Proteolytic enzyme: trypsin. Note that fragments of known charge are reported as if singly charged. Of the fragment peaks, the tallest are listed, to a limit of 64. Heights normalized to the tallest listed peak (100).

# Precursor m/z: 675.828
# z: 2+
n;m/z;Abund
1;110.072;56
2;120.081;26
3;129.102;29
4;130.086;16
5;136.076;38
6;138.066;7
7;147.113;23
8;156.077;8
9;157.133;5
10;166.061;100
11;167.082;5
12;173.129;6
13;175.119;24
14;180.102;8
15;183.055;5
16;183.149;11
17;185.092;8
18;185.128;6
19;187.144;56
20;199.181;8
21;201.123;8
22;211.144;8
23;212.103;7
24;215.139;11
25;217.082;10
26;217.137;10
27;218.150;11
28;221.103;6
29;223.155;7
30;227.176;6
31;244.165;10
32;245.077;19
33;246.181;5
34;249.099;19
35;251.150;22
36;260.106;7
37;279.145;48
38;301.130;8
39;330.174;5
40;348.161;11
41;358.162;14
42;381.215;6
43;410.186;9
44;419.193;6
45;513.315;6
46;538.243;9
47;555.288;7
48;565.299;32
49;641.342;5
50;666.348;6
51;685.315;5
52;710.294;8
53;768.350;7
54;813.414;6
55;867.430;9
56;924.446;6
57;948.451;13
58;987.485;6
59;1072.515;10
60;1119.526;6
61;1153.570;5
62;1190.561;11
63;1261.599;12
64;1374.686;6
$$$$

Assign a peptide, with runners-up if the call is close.
(fo)-HIMQFTPSYAK (prob. 85%); or something unlisted (prob. 15%)

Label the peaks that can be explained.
[(147.11, "y(1)+"), (218.15, "y(2)+"), (381.22, "y(3)+"), (565.30, "y(5)+"), (666.35, "y(6)+"), (813.41, "y(7)+"), (1072.52, "y(9)+"), (166.06, "b(1)+"), (279.15, "b(2)+"), (410.19, "b(3)+"), (538.24, "b(4)+"), (685.32, "b(5)+"), (129.10, "y(1)-H2O+"), (130.09, "y(1)-NH3+"), (201.12, "y(2)-NH3+"), (924.45, "y(8)-NH3+"), (768.35, "b(6)-H2O+"), (138.07, "a(1)+"), (251.15, "a(2)+"), (167.08, "int PS-H2O"), (185.09, "int PS"), (260.11, "int MQ"), (419.19, "int PSYA"), (110.07, "Imm-H"), (120.08, "Imm-F"), (136.08, "Imm-Y")]

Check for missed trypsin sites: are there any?
Count: 0.

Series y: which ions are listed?
y1, y2, y3, y5, y6, y7 and y9.

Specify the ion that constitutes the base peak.
The annotation at m/z 166.061 is b(1)+, which stands for the first residue (H), charge 1+.